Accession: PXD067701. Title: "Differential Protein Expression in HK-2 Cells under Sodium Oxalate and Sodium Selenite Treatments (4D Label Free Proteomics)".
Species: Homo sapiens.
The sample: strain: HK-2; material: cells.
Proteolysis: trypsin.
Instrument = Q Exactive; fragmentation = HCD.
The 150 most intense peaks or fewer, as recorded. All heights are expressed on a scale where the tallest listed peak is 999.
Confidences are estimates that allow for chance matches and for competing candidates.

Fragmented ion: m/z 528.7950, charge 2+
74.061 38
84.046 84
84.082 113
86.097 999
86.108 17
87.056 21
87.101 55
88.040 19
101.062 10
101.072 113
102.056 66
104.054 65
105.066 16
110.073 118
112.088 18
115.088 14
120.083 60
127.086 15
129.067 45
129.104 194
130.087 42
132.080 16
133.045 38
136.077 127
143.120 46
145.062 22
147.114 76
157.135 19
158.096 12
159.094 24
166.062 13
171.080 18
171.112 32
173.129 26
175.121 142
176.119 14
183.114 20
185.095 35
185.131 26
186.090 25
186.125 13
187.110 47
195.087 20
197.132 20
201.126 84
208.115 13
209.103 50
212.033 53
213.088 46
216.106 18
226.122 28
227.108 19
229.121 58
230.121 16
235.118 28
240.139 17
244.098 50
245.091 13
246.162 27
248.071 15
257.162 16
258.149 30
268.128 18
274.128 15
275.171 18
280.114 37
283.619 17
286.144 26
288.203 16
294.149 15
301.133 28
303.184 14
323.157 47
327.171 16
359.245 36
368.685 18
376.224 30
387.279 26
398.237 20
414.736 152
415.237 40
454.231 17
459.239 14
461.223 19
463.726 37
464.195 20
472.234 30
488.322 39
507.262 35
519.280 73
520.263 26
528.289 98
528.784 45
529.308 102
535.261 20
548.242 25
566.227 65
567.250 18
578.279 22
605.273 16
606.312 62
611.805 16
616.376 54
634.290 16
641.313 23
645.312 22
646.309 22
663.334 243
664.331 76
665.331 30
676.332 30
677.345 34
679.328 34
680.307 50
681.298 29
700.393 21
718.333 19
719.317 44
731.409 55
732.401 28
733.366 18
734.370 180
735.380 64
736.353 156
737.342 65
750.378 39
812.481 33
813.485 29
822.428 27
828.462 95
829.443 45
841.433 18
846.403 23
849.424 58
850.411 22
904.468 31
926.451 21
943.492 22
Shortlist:
- IDPDQTVIR (secure, 99%)
Modified residues: none; Mass error: +13.5 ppm; Protein match: Zinc finger FYVE domain-containing protein 16 (ZFYVE16, Q7Z3T8); Position in protein: 456-464; Residues the ladder does not order: T6-V7
Matched peaks: 74.061: imm(T), 84.046: imm(Q-17), 86.097: imm(L/I), 87.101: imm(L/I) 13C, 88.040: imm(D), 101.072: imm(Q), 112.088: imm(R-17), 158.096: y1-17, 175.121: y1, 201.126: a2, 229.121: b2, 288.203: y2, 414.736: y7^2, 415.237: y7^2 13C, 488.322: y4, 616.376: y5, 731.409: y6, 828.462: y7, 943.492: y8
Apparently also in the isolation window: AHNQDLGLAGSC(cam)LAR, 3+, precursor 528.27. Ions: 209.103: b2, 359.245: y3, 734.370: y7, 849.424: b8, 904.468: y9